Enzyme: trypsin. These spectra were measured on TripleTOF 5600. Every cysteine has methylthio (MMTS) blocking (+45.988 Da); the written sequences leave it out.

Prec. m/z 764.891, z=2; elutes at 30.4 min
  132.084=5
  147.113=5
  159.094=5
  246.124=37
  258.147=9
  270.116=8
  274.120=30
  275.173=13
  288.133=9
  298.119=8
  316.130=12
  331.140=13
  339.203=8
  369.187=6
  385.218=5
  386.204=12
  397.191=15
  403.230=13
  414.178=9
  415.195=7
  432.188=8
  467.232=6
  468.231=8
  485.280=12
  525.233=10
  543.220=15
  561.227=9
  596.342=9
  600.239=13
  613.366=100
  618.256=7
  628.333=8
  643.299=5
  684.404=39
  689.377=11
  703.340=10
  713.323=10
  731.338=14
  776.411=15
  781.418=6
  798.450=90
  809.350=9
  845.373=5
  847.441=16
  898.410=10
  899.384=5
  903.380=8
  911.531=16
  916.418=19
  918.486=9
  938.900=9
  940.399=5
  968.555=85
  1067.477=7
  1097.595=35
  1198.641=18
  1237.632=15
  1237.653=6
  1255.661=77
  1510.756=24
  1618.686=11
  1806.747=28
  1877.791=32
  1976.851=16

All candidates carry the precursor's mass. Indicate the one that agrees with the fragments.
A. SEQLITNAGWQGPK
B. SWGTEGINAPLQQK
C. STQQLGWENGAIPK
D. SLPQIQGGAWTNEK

B fits best. Per candidate, the matched b and y ions number 1 for A, 20 for B, 1 for C and 2 for D.

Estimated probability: 0.99
Marked peaks:
mz,ion
147.113,y1
275.173,y2
403.230,y3
613.366,y5
684.404,y6
798.450,y7
911.531,y8
968.555,y9
1097.595,y10
1198.641,y11
1255.661,y12
628.333,y12^2+
274.120,b2
331.140,b3
432.188,b4
561.227,b5
618.256,b6
731.338,b7
845.373,b8
916.418,b9
258.147,y2-NH3
385.218,y3-H2O
386.204,y3-NH3
596.342,y5-NH3
781.418,y7-NH3
1237.653,y12-H2O
414.178,b4-H2O
543.220,b5-H2O
600.239,b6-H2O
713.323,b7-H2O
898.410,b9-H2O
899.384,b9-NH3
246.124,a2
703.340,a7
339.203,internal PLQ
159.094,W immonium